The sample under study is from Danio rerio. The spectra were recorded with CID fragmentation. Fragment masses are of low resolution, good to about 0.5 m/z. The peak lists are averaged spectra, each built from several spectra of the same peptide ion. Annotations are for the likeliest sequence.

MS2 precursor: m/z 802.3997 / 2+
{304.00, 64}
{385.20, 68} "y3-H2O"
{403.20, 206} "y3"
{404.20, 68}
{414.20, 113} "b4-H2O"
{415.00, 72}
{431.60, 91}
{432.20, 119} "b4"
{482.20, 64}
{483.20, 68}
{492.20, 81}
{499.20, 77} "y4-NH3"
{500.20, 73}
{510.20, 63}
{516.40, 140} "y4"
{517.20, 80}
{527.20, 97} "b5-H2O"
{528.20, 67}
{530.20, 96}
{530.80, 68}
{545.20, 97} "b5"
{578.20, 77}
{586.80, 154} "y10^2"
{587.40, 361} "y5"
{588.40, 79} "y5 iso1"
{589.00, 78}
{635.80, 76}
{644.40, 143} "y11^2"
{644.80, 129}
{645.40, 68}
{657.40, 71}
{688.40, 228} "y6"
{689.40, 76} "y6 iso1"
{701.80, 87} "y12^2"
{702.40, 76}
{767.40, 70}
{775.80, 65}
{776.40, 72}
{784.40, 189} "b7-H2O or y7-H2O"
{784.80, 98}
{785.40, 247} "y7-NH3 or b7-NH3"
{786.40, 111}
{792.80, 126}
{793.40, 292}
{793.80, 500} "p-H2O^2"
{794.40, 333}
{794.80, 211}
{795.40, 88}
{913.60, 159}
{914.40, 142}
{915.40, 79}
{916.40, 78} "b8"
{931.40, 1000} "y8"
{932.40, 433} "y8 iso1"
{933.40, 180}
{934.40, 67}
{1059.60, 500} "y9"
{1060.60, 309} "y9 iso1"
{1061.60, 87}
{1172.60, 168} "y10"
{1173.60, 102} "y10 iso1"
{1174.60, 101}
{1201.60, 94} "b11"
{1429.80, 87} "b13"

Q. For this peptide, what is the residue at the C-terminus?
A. Arginine (R)

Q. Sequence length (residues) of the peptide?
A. Number of residues: 14.

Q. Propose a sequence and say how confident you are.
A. SNDDLKENTAIVER - 99%